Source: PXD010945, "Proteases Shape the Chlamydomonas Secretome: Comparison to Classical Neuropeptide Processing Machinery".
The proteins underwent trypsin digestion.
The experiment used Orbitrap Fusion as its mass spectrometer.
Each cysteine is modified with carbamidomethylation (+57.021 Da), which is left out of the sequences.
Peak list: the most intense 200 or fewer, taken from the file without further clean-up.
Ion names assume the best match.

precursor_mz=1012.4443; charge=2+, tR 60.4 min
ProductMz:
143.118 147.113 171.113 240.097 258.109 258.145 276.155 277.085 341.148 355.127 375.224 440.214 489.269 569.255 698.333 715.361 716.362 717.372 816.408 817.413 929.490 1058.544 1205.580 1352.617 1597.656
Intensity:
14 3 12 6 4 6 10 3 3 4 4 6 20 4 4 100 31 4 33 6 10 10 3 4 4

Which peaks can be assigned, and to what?
143.118 → a2
147.113 → y1
171.113 → b2
240.097 → internal EQ-18
258.109 → internal EQ
258.145 → y2-18
276.155 → y2
277.085 → internal EM[Oxidation]
341.148 → internal PEN
375.224 → y3
440.214 → internal PENV
489.269 → y4
569.255 → internal PENVE
698.333 → y6-17
715.361 → y6
716.362 → y6+i
717.372 → y6+2i
816.408 → y7
817.413 → y7+i
929.490 → y8
1058.544 → y9
1205.580 → y10
1352.617 → y11

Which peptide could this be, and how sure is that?
1. AVEQDEM[Oxidation]M[Oxidation]ELTPENVEK - 99%

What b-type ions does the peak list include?
b2.

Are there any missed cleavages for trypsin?
None.